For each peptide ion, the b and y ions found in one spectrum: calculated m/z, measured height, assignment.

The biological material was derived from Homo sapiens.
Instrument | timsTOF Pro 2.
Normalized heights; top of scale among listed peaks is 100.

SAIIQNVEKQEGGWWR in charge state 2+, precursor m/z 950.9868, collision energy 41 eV
272.160, 20 "b3"
385.245, 70 "b4"
513.303, 68 "b5"
604.299, 31 "y4"
627.346, 66 "b6"
661.320, 100 "y5"
726.414, 15 "b7"
790.363, 73 "y6"
918.422, 16 "y7"
983.552, 14 "b9"
1046.517, 51 "y8"
1111.611, 15 "b10"
1274.628, 39 "y10"
1516.729, 50 "y12"

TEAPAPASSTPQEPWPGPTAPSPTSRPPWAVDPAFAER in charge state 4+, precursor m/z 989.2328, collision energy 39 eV
302.135, 21 "b3"
399.187, 34 "b4"
470.225, 78 "b5"
638.314, 21 "b7"
690.357, 30 "y6"
725.346, 27 "b8"
812.378, 29 "b9"
913.426, 11 "b10"
991.000, 100 "y18²⁺"
1026.519, 26 "y19²⁺"
1077.042, 31 "y20²⁺"
1125.569, 80 "y21²⁺"
1138.537, 28 "b12"
1154.079, 10 "y22²⁺"
1202.606, 52 "y23²⁺"
1267.580, 12 "b13"
1344.172, 47 "y25²⁺"
1550.712, 58 "b15"

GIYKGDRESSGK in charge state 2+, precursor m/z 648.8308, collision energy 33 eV
378.198, 12 "y4"
507.241, 100 "y5"
663.342, 28 "y6"
919.463, 12 "b8"
963.485, 35 "y9"
1126.549, 23 "y10"
1150.549, 14 "b11"

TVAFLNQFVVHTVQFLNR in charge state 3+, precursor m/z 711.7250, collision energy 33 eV
201.123, 52 "b2"
272.160, 21 "b3"
289.162, 30 "y2"
402.246, 5 "y3"
419.229, 34 "b4"
507.778, 21 "y8²⁺"
532.313, 11 "b5"
549.314, 33 "y4"
557.312, 12 "y9²⁺"
606.846, 17 "y10²⁺"
677.373, 44 "y5"
680.380, 25 "y11²⁺"
744.410, 21 "y12²⁺"
776.441, 21 "y6"
792.930, 16 "b14²⁺"
801.431, 52 "y13²⁺"
857.973, 25 "y14²⁺"
877.489, 35 "y7"
921.483, 5 "b8"
923.007, 29 "b16²⁺"
931.507, 20 "y15²⁺"
967.026, 100 "y16²⁺"
1014.548, 24 "y8"
1016.560, 10 "y17²⁺"
1113.616, 28 "y9"
1212.685, 5 "y10"
1359.753, 23 "y11"
1487.812, 6 "y12"
1601.855, 6 "y13"

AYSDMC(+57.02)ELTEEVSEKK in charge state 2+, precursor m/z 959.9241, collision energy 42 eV
235.108, 13 "b2"
322.140, 57 "b3"
404.250, 43 "y3"
437.167, 100 "b4"
491.282, 79 "y4"
568.207, 71 "b5"
590.351, 38 "y5"
719.393, 67 "y6"
848.436, 29 "y7"
857.280, 49 "b7"
949.484, 71 "y8"
970.365, 68 "b8"
1062.568, 40 "y9"
1071.412, 34 "b9"
1191.610, 12 "y10"
1329.497, 24 "b11"
1351.641, 11 "y11"
1684.740, 60 "y14"

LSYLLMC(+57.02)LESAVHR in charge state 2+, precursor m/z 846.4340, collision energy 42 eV
312.178, 51 "y2"
364.187, 58 "b3"
411.246, 15 "y3"
477.271, 39 "b4"
482.283, 23 "y4"
569.315, 54 "y5"
590.355, 23 "b5"
698.358, 69 "y6"
721.395, 25 "b6"
811.442, 19 "y7"
971.473, 37 "y8"
994.510, 4 "b8"
1102.513, 100 "y9"
1123.553, 5 "b9"
1215.597, 38 "y10"
1328.681, 9 "y11"
1380.690, 10 "b12"
1517.749, 18 "b13"
1578.777, 5 "y13"

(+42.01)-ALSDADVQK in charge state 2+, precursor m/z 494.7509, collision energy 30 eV
275.171, 81 "y2"
374.240, 30 "y3"
489.267, 47 "y4"
560.304, 58 "y5"
675.331, 15 "y6"
762.363, 100 "y7"

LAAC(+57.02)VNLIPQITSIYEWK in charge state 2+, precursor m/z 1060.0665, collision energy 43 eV
256.166, 6 "b3"
333.192, 67 "y2"
416.196, 6 "b4"
462.235, 36 "y3"
515.265, 44 "b5"
625.298, 19 "y4"
629.308, 26 "b6"
738.382, 24 "y5"
742.392, 77 "b7"
825.414, 30 "y6"
855.476, 35 "b8"
926.462, 17 "y7"
1167.604, 33 "y9"
1193.671, 18 "b11"
1264.657, 100 "y10"
1377.741, 32 "y11"
1381.751, 14 "b13"
1490.825, 14 "y12"
1604.868, 7 "y13"

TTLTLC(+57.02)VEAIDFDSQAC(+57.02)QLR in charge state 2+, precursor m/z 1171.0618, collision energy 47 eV
416.262, 65 "y3"
647.329, 16 "y5"
775.388, 44 "y6"
1124.515, 38 "y9"
1423.663, 100 "y12"
1552.706, 82 "y13"